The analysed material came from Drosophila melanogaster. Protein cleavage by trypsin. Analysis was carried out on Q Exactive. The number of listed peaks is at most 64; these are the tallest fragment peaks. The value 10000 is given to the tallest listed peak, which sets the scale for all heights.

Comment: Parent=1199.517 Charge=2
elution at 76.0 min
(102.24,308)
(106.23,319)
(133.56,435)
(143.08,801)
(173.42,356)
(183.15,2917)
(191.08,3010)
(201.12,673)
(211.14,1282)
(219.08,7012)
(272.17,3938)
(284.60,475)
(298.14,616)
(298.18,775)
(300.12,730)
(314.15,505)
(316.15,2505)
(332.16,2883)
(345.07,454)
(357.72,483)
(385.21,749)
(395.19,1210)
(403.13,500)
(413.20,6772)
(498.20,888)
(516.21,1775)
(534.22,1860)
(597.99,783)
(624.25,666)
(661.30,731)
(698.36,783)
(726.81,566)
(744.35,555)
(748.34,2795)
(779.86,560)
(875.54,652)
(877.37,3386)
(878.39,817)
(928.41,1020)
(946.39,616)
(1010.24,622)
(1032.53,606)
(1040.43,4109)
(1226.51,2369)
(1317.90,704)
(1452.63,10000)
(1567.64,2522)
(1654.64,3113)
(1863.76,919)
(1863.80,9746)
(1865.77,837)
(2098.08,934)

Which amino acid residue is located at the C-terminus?
Arginine, symbol R.

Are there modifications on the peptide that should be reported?
Yes - carbamidomethylation on C16.

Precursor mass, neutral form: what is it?
With 1.00728 as the proton mass, (m/z − 1.00728) × 2 = 2397.019 Da.

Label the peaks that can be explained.
int(PI-CO) = 183.15; a2+ = 191.08; int(IS) = 201.12; int(PI) = 211.14; b2+ = 219.08; y2+ = 272.17; int(ISD-H2O) = 298.14; int(PIS) = 298.18; b3-H2O+ = 314.15; int(ISD) = 316.15; b3+ = 332.16; int(ISDP) = 413.20; b5-H2O+ = 516.21; b5+ = 534.22; y5+ = 661.30; y11++ = 726.81; b7+ = 744.35; y6+ = 748.34; y7+ = 877.37; b9-H2O+ = 928.41; b9+ = 946.39; y8+ = 1040.43; y9+ = 1226.51; y11+ = 1452.63; y12+ = 1567.64; y13+ = 1654.64

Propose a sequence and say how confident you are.
#1 SMISDPISDPEWYESC[+57.0215]TQPR | high, 99%

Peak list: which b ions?
b2, b3, b5, b7 and b9.

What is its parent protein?
Dynein axonemal heavy chain 7 (Dhc36C, A0A6H2EJG3), residues 3541 to 3560.

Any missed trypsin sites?
No site was missed.

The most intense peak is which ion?
The signal at m/z 1452.63 is annotated y11+: the last 11 residues (PEWYESCTQPR), charge 1+.